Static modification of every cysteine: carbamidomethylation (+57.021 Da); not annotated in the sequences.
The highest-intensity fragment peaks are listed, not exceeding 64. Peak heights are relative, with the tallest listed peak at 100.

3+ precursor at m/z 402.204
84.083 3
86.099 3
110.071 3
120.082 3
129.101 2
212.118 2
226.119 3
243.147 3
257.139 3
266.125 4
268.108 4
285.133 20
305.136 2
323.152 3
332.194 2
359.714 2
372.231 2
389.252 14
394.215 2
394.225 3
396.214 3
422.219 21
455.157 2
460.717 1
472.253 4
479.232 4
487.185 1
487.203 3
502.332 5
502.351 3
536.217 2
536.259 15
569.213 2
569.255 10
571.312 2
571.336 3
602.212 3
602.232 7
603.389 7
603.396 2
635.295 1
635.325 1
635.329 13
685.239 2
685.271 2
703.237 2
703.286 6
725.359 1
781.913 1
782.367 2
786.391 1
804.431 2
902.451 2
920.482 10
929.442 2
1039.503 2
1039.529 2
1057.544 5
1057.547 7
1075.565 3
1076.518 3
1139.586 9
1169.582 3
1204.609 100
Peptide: FHSDDTINKK 0.99
PTMs: none
Intensity explained: 56%
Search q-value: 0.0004
Measured neutral mass: 1203.590 Da
Order taken from the database: S3-D4, N8-K10
Identified fragments:
  389.25 y3
  502.33 y4
  603.39 y5
  359.71 y6²⁺
  920.48 y8
  1057.54 y9
  285.13 b2
  487.19 b4
  602.21 b5
  703.29 b6
  129.10 y1-H2O
  372.23 y3-NH3
  902.45 y8-H2O
  1039.53 y9-H2O
  685.27 b6-H2O
  257.14 a2
  396.21 prec-H2O³⁺
  1204.61 prec
  455.16 int. HSDD
  84.08 imm K-NH3
  86.10 imm L/I
  110.07 imm H
  120.08 imm F

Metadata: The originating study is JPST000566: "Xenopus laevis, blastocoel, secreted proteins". Source organism: Xenopus laevis. Proteins were proteolysed with trypsin.